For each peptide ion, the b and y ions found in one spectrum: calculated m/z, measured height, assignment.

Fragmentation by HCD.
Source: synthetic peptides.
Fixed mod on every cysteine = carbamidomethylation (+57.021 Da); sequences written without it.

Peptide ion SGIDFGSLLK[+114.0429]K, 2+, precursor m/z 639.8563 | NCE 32
(145.061,9) [b2+] (147.113,14) [y1+] (258.145,25) [b3+] (373.172,47) [b4+] (389.251,52) [y2+] (453.774,5) [y7++] (502.335,31) [y3+] (511.287,3) [y8++] (520.240,9) [b5+] (567.830,4) [y9++]
(577.262,3) [b6+] (596.340,2) [y10++] (615.419,17) [y4+] (664.294,2) [b7+] (702.451,28) [y5+] (759.472,100) [y6+] (777.378,2) [b8+] (890.462,1) [b9+] (906.541,57) [y7+] (1021.568,81) [y8+]
(1132.600,2) [b10+] (1134.652,3) [y9+]

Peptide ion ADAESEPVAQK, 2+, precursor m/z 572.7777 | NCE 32
(147.113,15) [y1+] (187.071,60) [b2+] (258.108,36) [b3+] (271.668,4) [y5++] (275.171,14) [y2+] (346.208,33) [y3+] (387.151,7) [b4+] (445.277,2) [y4+] (542.330,94) [y5+] (671.372,15) [y6+]
(758.404,100) [y7+] (799.347,9) [b8+] (887.447,37) [y8+] (958.484,27) [y9+] (1073.511,3) [y10+]

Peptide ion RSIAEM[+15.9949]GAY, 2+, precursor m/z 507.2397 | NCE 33
(182.081,100) [y1+] (244.140,3) [b2+] (253.118,11) [y2+] (279.156,5) [b5++] (310.140,2) [y3+] (352.673,83) [b6++] (357.224,20) [b3+] (381.184,22) [b7++] (428.262,32) [b4+] (457.175,1) [y4+]
(557.304,43) [b5+] (704.340,9) [b6+] (761.361,68) [b7+] (832.398,30) [b8+]